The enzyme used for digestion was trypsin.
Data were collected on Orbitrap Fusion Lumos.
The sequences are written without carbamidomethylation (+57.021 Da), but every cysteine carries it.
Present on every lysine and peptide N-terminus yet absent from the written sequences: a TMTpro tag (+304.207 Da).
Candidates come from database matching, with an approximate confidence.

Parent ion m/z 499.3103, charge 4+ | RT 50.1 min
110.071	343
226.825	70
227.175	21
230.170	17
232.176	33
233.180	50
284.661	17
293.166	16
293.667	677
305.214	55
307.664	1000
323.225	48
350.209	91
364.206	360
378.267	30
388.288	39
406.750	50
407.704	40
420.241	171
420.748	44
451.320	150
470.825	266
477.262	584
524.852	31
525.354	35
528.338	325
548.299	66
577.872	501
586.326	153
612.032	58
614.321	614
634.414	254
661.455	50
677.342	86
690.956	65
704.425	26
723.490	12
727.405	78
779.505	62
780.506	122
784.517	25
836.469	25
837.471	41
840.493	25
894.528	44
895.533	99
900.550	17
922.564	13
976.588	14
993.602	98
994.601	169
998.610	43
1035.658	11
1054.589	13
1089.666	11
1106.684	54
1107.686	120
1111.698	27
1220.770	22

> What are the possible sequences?
- DGHLIVN(deam)GKK (high)

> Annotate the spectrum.
451.32 y1 +K
470.83 y3^2 +GK
528.34 y4^2 +N(deam)
577.87 y5^2 +V
634.41 y6^2 +I
690.96 y7^2 +L
420.24 b1 +D
477.26 b2 +G
614.32 b3 +H
307.66 b3^2
727.41 b4 +L
364.21 b4^2
840.49 b5 +I
420.75 b5^2
1054.59 b7 +VN(deam)
586.33 a3
227.18 int LI
704.43 int VN(deam)GK
110.07 immonium H
305.21 intact tag

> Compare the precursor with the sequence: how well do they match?
The error is -1.1 ppm relative to the theoretical m/z of 499.3108.

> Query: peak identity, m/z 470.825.
Identity of m/z 470.825: y3^2 - the last 3 residues (GKK), charge 2+.

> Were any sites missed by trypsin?
After K9; 1 in total.

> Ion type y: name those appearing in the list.
y1, y3, y4, y5, y6 and y7.